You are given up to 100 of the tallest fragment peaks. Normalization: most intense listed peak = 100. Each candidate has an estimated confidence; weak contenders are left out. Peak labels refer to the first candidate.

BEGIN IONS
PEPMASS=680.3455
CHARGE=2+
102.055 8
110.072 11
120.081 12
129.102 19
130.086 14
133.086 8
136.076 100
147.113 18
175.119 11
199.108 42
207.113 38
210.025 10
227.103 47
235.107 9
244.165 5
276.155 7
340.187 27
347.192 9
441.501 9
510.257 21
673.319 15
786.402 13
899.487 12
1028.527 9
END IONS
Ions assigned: [(136.076, "imm Y"), (227.103, "PE internal"), (199.108, "PE-CO internal"), (207.113, "a2"), (340.187, "PEL internal"), (510.257, "y4"), (129.102, "y1-H2O"), (147.113, "y1"), (673.319, "y5"), (130.086, "y1-NH3"), (786.402, "y6"), (899.487, "y7"), (347.192, "y3"), (235.107, "b2"), (1028.527, "y8"), (102.055, "imm E"), (276.155, "y2")]
Putative peptide: YAPELLYYAEK, probability 99%
Mods: none; Formula: C66H94N12O19; Theoretical neutral mass: 1358.6758 Da; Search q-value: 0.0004; Taxon: Rattus norvegicus; Neutral mass: 1358.676 Da; Specificity: one end was not made by the enzyme

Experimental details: The sample originates from Rattus norvegicus. Proteolysis: trypsin.